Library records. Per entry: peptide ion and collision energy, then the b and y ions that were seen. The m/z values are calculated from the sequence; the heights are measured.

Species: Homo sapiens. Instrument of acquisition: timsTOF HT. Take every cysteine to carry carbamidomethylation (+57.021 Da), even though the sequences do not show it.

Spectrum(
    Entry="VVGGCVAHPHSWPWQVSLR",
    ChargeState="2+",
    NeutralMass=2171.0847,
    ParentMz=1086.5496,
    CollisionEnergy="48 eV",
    ms2=[(375.235, 49, "y(3)"), (473.218, 90, "b(5)"), (643.323, 66, "b(7)"), (780.382, 100, "b(8)"), (1071.573, 54, "y(8)")]
)

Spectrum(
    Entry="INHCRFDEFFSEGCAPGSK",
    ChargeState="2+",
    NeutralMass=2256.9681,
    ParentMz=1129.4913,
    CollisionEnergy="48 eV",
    ms2=[(388.219, 65, "y(4)"), (459.256, 72, "y(5)"), (676.308, 76, "y(7)"), (681.325, 60, "b(5)"), (805.351, 57, "y(8)"), (828.393, 49, "b(6)"), (943.420, 80, "b(7)"), (1039.451, 100, "y(10)"), (1072.463, 44, "b(8)"), (1315.562, 47, "y(12)")]
)

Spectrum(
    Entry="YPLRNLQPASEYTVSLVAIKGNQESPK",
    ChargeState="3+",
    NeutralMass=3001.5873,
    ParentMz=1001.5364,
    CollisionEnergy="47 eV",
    ms2=[(244.166, 26, "y(2)"), (331.198, 100, "y(3)"), (460.240, 39, "y(4)"), (527.296, 70, "b(9)++"), (635.333, 64, "b(11)++"), (642.370, 83, "y(12)++"), (685.886, 82, "y(13)++"), (759.363, 28, "y(7)"), (767.388, 81, "b(13)++"), (785.944, 65, "y(15)++"), (816.923, 62, "b(14)++"), (860.439, 53, "b(15)++"), (885.494, 39, "b(7)"), (887.458, 46, "y(8)"), (966.515, 35, "b(17)++"), (1002.033, 31, "b(18)++"), (1053.584, 29, "b(9)"), (1058.575, 78, "b(19)++"), (1071.579, 33, "y(10)"), (1122.623, 68, "b(20)++"), (1170.648, 26, "y(11)"), (1283.732, 26, "y(12)"), (1336.706, 61, "b(24)++"), (1370.764, 48, "y(13)"), (1380.222, 32, "b(25)++")]
)

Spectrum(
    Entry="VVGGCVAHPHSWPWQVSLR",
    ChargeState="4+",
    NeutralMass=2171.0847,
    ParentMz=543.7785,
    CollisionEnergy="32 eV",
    ms2=[(288.203, 76, "y(2)"), (375.235, 45, "y(3)"), (443.251, 71, "y(7)++"), (474.303, 100, "y(4)"), (572.286, 29, "b(6)"), (602.362, 42, "y(5)"), (648.336, 51, "y(10)++"), (696.862, 38, "y(11)++"), (780.382, 32, "b(8)"), (788.441, 47, "y(6)"), (800.910, 42, "y(13)++"), (885.494, 74, "y(7)"), (987.481, 46, "y(17)++"), (1071.573, 31, "y(8)"), (1158.605, 38, "y(9)")]
)